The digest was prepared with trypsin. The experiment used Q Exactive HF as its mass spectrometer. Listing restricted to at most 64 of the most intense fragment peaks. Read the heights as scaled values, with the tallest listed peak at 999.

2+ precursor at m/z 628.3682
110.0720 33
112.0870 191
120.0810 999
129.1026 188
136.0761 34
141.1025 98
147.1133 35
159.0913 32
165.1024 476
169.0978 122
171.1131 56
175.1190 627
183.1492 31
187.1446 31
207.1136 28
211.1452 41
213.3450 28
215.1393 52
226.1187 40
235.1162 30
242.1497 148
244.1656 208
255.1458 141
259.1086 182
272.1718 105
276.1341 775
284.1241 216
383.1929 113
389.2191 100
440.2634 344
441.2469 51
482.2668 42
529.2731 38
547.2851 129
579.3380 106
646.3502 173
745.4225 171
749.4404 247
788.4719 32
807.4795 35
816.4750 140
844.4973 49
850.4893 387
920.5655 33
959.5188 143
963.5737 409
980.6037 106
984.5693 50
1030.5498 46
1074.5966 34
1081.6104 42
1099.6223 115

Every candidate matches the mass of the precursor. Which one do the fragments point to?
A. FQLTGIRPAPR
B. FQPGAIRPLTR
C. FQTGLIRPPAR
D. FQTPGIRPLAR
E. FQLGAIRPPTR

Candidate A.

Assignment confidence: very strong, 99%
Ions assigned: 112.0870 [immonium R-17], 120.0810 [immonium F], 141.1025 [int(PA-28)], 169.0978 [int(PA)], 171.1131 [int(GI)], 175.1190 [y1], 187.1446 [int(LT-28)], 215.1393 [int(LT)], 242.1497 [int(QL)], 255.1458 [y2-17], 259.1086 [b2-17], 272.1718 [y2], 276.1341 [b2], 389.2191 [b3], 440.2634 [y4], 529.2731 [b5-18], 547.2851 [b5], 579.3380 [y5-17], 749.4404 [y7-17], 816.4750 [b7], 850.4893 [y8-17], 963.5737 [y9-17], 980.6037 [y9], 984.5693 [b9], 1081.6104 [b10]